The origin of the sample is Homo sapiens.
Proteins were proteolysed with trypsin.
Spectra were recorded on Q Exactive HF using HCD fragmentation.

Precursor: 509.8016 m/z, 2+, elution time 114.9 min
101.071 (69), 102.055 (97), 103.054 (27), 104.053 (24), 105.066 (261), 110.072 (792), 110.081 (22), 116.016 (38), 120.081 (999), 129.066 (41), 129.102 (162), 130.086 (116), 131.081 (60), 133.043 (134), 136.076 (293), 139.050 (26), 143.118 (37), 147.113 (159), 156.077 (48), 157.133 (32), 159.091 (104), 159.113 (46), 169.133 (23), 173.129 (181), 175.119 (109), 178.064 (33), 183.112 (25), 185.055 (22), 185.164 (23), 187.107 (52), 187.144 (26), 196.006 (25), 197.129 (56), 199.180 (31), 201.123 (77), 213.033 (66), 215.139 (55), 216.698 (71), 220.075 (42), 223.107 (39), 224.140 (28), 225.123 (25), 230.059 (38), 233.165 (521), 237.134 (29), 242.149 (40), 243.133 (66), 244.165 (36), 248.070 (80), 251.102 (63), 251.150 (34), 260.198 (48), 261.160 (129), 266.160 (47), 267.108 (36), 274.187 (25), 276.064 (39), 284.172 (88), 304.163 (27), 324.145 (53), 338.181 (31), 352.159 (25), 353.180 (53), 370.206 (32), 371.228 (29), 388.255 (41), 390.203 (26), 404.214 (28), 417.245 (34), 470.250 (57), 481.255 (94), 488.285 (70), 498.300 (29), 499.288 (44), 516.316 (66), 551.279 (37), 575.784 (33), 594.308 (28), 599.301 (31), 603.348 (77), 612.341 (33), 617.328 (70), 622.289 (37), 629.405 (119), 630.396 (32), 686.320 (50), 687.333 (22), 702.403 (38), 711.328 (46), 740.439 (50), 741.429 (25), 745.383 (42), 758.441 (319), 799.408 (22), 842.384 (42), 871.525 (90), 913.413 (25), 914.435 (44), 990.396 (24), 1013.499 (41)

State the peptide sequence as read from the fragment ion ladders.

Precursor m/z 509.8016, charge 2+, neutral mass 1017.589 Da.

Stepping through the y ions from the C-terminus, beginning from water plus a proton (19.018):
y1 147.113: +128.095 = K
y2 260.198: +113.085 = L/I
y3 388.255: +128.057 = Q
y4 516.316: +128.061 = Q
y5 629.405: +113.089 = L/I
y6 758.441: +129.036 = E
y7 871.525: +113.084 = L/I
From the final y ion to the whole peptide (MH+): 147.07 = F

Reading from the N-terminal end, the b series starts at a proton (1.007):
b2 261.160: +260.153 = a gap that may be F + L/I (this step gives no order)
b3 390.203: +129.043 = E

The matched sequence, FLELQQLK, has a theoretical mass of 1017.586 Da. Caveat: nothing in these steps tells L from I.

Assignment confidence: 0.99
Matched peaks:
ion	m/z
immonium Q	101.071
immonium E	102.055
immonium F	120.081
y1-H2O	129.102
y1-NH3	130.086
y1	147.113
a2	233.165
y2	260.198
b2	261.160
int LQQ	370.206
y3-NH3	371.228
y3	388.255
b3	390.203
y4-H2O	498.300
y4-NH3	499.288
y4	516.316
y5	629.405
y6	758.441
y7	871.525
Another precursor seems to contribute: SC[+57.0215]C[+57.0215]DYSLHVDISEWHK/4 at m/z 509.72, with b2 248.070, y2 284.172, y3 470.250, y6 799.408, y7 914.435, y8 1013.499